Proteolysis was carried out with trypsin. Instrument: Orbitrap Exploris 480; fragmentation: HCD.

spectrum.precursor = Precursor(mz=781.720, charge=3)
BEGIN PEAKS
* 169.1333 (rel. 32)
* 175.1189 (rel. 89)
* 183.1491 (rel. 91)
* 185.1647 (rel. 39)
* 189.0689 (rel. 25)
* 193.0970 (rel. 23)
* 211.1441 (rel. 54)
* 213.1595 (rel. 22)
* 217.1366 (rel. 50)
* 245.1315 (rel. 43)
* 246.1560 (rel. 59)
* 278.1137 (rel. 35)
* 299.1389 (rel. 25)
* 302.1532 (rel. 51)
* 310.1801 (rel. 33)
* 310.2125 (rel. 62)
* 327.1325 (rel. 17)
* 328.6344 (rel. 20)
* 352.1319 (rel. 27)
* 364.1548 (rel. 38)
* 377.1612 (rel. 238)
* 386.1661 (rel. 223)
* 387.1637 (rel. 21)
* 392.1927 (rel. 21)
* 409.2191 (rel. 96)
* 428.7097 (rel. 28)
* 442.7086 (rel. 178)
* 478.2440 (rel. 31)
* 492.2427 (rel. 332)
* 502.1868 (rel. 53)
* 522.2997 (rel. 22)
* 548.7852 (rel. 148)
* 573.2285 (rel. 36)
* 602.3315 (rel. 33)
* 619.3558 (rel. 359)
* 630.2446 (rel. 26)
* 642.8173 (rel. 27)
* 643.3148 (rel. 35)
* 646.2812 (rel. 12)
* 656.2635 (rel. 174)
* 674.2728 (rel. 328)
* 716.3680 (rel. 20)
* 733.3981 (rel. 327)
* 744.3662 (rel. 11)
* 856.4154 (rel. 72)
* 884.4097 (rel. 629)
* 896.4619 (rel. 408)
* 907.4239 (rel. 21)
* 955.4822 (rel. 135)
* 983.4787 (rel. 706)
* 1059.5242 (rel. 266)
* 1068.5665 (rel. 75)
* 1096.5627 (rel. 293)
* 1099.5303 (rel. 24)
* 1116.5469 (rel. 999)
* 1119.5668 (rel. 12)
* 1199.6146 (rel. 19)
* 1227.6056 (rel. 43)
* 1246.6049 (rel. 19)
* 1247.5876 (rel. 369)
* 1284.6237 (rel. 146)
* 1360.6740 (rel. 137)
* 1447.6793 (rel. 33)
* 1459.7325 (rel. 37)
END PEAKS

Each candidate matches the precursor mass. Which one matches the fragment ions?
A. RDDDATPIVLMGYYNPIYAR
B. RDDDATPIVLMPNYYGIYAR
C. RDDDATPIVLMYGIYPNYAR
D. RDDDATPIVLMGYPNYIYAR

Answer: A (RDDDATPIVLMGYYNPIYAR).

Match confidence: 99%
Annotated peaks: 175.1189: y1; 183.1491: internal-PI-CO; 185.1647: internal-IV-CO; 189.0689: internal-MG; 211.1441: internal-PI; 213.1595: internal-IV; 217.1366: internal-LM-CO; 245.1315: internal-LM; 246.1560: y2; 278.1137: b5-H2O(2+); 299.1389: internal-YY-CO; 302.1532: internal-LMG; 310.1801: y5(2+); 310.2125: internal-PIV; 327.1325: internal-YY; 328.6344: b6-H2O(2+); 352.1319: internal-MGY; 377.1612: b7-H2O(2+); 386.1661: b7(2+); 387.1637: b3; 392.1927: y3-NH3; 409.2191: y3; 442.7086: b8(2+); 492.2427: b9(2+); 502.1868: b4; 522.2997: y4; 548.7852: b10(2+); 573.2285: b5; 602.3315: y5-NH3; 619.3558: y5; 642.8173: b12(2+); 643.3148: b12(2+) iso1; 646.2812: a6; 656.2635: b6-H2O; 674.2728: b6; 716.3680: y6-NH3; 733.3981: y6; 856.4154: a8; 884.4097: b8; 896.4619: y7; 955.4822: a9; 983.4787: b9; 1059.5242: y8; 1068.5665: a10; 1096.5627: b10; 1116.5469: y9; 1199.6146: a11; 1227.6056: b11; 1247.5876: y10; 1284.6237: b12; 1360.6740: y11; 1447.6793: b13; 1459.7325: y12